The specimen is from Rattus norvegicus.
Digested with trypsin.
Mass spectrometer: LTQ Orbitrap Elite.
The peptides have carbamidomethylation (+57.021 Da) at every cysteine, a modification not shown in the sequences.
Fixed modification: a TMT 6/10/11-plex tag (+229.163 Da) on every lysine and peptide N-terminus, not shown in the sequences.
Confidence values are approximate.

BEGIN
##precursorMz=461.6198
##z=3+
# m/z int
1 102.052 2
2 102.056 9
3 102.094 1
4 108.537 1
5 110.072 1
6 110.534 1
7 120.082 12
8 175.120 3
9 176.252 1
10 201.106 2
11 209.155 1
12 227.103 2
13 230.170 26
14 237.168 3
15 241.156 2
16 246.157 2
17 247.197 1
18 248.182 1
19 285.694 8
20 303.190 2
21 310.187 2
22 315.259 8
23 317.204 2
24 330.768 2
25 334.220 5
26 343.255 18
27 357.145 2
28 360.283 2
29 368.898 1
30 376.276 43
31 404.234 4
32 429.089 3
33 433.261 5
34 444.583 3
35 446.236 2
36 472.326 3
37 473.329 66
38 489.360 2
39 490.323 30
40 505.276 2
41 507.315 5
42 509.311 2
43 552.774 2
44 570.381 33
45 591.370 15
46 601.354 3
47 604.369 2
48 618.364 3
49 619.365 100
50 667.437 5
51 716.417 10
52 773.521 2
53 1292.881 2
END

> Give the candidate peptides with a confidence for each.
IFEPPPPK (99%)

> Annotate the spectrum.
619.365: b3; 473.329: y2; 376.276: y1; 570.381: y3; 490.323: b2; 230.170: intact tag; 343.255: b1; 591.370: a3; 120.082: imm F; 716.417: b4; 102.056: imm E; 285.694: y3²⁺; 315.259: a1; 667.437: y4; 334.220: y4²⁺; 237.168: y2²⁺; 601.354: b3-H2O; 227.103: int. EP

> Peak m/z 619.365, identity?
The ion b3 gives the peak at m/z 619.365; it corresponds to the first 3 residues (IFE), charge 1+.

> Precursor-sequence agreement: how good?
With a calculated m/z of 461.6198, the error comes to 0.0 ppm.

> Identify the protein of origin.
RNA helicase (Dhx15, D3ZD97), residues 401 to 408.